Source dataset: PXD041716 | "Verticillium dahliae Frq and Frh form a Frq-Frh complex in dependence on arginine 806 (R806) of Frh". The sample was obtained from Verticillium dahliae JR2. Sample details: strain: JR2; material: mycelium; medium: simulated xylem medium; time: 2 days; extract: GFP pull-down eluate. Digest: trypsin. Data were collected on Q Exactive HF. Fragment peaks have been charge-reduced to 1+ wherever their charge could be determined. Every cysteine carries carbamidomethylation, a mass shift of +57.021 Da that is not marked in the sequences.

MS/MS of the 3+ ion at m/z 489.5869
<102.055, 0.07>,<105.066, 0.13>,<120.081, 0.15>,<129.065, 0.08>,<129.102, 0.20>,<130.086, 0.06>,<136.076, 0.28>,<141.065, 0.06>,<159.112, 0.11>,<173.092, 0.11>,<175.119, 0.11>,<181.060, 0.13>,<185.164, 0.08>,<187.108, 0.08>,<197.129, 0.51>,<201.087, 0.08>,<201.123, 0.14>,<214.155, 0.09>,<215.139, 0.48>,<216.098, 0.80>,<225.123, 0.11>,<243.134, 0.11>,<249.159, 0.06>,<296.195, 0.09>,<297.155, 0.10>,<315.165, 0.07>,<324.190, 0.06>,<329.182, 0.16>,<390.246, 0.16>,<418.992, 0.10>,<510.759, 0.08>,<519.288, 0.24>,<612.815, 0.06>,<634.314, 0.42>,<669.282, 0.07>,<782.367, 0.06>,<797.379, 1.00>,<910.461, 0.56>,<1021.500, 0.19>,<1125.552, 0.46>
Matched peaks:
- 390.246: y3 +SRK
- 519.288: y4 +E
- 634.314: y5 +D
- 797.379: y6 +Y
- 910.461: y7 +I
- 1125.552: y9 +SQ
- 612.815: y10^2 +V
- 243.134: b2 +EL
- 129.102: y1-H2O
- 130.086: y1-NH3
- 1021.500: y8-NH3
- 510.759: y8-H2O^2
- 225.123: b2-H2O
- 324.190: b3-H2O
- 102.055: a1
- 215.139: a2
- 159.112: VS-CO internal
- 187.108: VS internal
- 216.098: SQ internal
- 297.155: VSQ-H2O internal
- 315.165: VSQ internal
- 329.182: SQI internal
- 136.076: Imm-Y
Possible identities: {"ELVSQIYDESRK": "99%"}
Formula: C63H103N17O23
Calculated monoisotopic mass: 1465.7413 Da
Matched intensity: 74%
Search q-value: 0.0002
Neutral mass: 1465.739 Da